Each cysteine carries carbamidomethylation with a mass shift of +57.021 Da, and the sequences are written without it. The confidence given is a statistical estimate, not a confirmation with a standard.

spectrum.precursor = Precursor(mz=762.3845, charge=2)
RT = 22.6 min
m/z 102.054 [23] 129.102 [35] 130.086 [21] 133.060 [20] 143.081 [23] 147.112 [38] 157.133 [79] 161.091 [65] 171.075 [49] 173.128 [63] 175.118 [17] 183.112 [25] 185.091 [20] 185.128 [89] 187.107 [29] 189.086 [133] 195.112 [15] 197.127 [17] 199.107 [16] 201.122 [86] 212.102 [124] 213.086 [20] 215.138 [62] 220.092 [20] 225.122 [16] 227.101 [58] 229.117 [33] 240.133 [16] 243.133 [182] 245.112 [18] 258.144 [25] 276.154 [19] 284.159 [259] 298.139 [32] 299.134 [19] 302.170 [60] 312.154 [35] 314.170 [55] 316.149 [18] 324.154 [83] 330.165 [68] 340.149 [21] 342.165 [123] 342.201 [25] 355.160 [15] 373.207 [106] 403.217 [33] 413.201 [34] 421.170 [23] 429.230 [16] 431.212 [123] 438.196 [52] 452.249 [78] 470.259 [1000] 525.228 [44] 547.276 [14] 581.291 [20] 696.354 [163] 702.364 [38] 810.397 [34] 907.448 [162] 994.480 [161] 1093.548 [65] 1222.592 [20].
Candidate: TSLEVSPNPEPPEK
Est. probability: 99%
Elemental formula: C66H106N16O25; Error: +1.9 ppm; Backbone bonds with an ion: 11 of 13; Observed mass: 1522.754 Da; Residues the ladder does not order: T1-S2, P9-E10
Explained peaks: imm. E 102.054; y1-H2O 129.102; y1-NH3 130.086; y1 147.112; a2 161.091; b2-H2O 171.075; SL-CO internal 173.128; SL-H2O internal 183.112; SP internal 185.091; VS internal 187.107; b2 189.086; PP internal 195.112; PE-CO internal 199.107; SL internal 201.122; PN internal 212.102; LE-CO internal 215.138; LE-H2O internal 225.122; PE internal 227.101; EV internal 229.117; LE internal 243.133; y2-H2O 258.144; y2 276.154; b3-H2O 284.159; EVS-H2O internal 298.139; SPN internal 299.134; b3 302.170; SLE-H2O internal 312.154; EVS internal 316.149; PEP internal 324.154; SLE internal 330.165; LEV internal 342.201; y3 373.207; a4 403.217; b4-H2O 413.201; SLEV internal 429.230; b4 431.212; PNPE internal 438.196; y4-H2O 452.249; y4 470.259; y10^2+ 547.276; y5-H2O 581.291; y6 696.354; y7 810.397; y8 907.448; y9 994.480; y10 1093.548; y11 1222.592

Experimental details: The specimen is from Homo sapiens. Experimental condition: clinical group: histologically normal; time: adult; material: platelets; extract: basic reversed-phase peptide fractionation; method: basic reversed-phase fractionation, LTQ Orbitrap Velos; fraction: 13. Proteolysis was carried out with trypsin. Precursor fragmentation: HCD.